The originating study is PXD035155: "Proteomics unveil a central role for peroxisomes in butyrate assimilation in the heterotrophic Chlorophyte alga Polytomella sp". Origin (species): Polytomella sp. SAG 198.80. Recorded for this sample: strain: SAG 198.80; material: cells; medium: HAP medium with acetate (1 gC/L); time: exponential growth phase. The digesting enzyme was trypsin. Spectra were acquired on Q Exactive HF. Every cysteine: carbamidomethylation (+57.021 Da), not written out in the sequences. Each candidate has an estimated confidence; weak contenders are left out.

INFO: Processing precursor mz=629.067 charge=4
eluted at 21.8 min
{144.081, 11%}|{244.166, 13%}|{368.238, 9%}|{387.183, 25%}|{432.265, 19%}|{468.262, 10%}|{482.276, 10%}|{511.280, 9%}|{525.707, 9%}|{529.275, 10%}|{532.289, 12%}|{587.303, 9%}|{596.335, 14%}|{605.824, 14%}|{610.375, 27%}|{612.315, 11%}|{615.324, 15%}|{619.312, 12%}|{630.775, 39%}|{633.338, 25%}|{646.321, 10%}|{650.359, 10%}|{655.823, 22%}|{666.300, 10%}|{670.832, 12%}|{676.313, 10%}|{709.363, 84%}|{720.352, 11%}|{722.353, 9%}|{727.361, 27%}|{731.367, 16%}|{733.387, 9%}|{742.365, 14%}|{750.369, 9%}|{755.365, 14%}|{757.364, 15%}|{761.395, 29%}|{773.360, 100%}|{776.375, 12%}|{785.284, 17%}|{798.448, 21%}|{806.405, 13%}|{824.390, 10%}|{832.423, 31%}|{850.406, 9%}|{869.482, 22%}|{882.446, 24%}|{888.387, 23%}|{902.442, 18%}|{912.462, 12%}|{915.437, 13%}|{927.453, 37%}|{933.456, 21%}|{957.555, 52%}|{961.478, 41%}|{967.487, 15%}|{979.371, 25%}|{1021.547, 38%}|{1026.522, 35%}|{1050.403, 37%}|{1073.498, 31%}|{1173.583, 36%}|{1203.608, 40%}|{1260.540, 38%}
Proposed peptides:
  VREFTQAEIEHFVSEDKSHPK: 99%
PTMs: none; Matched intensity: 29%
Peaks accounted for: 244.166 (y2); 468.262 (y4); 529.275 (b9-NH3 2+); 532.289 (b4); 587.303 (y10 2+); 615.324 (b5-H2O); 633.338 (b5); 655.823 (y11 2+); 670.832 (b11 2+); 720.352 (y12 2+); 757.364 (b19 3+); 761.395 (b6); 832.423 (b7); 927.453 (y8); 961.478 (b8); 1026.522 (y9); 1173.583 (y10); 1203.608 (b10)